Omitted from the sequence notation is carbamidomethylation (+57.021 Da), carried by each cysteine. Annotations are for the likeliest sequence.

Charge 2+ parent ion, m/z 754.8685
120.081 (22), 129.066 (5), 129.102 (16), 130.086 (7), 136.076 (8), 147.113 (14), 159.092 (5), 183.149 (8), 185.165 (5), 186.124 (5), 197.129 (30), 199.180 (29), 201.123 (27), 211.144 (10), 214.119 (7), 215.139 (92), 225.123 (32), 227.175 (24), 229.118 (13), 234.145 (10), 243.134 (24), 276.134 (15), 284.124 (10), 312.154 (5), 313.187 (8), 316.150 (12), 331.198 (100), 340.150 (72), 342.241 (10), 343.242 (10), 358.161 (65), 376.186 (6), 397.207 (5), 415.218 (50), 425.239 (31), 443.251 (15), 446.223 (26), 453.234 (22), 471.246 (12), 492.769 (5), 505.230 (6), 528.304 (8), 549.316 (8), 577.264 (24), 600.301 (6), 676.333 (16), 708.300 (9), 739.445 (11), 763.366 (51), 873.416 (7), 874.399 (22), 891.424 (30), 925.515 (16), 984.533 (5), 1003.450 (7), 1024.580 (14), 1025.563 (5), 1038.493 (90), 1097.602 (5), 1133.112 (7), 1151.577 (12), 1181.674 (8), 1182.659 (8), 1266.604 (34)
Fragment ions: y1 = 147.113; y2 = 234.145; y3 = 331.198; y4 = 446.223; y5 = 577.264; y6 = 676.333; y7 = 763.366; y8 = 891.424; y9 = 1038.493; y10 = 1151.577; y11 = 1266.604; b2 = 243.134; b3 = 358.161; b4 = 471.246; y1-H2O = 129.102; y1-NH3 = 130.086; y3-H2O = 313.187; y8-H2O = 873.416; y8-NH3 = 874.399; b2-H2O = 225.123; b3-H2O = 340.150; b4-H2O = 453.234; b5-H2O = 600.301; a2 = 215.139; a4 = 443.251; int ID-CO = 201.123; int ID = 229.118; int FQ = 276.134; int DIF = 376.186; F immonium = 120.081
Best candidate: EIDIFQSVMDPSK [confident, 99%]
Modified residues: none; Formula: C66H105N15O23S; Matched intensity: 69%; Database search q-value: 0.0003; Protein's organism: Psylliodes chrysocephalus; Order not shown by the fragments: E1-I2

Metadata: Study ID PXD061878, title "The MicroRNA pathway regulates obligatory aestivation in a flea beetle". This one is from Psylliodes chrysocephalus. Recorded for this sample: material: whole body, adult females (pool of 4). The proteins underwent trypsin digestion. The measurements used Q Exactive as the mass spectrometer and HCD for fragmentation.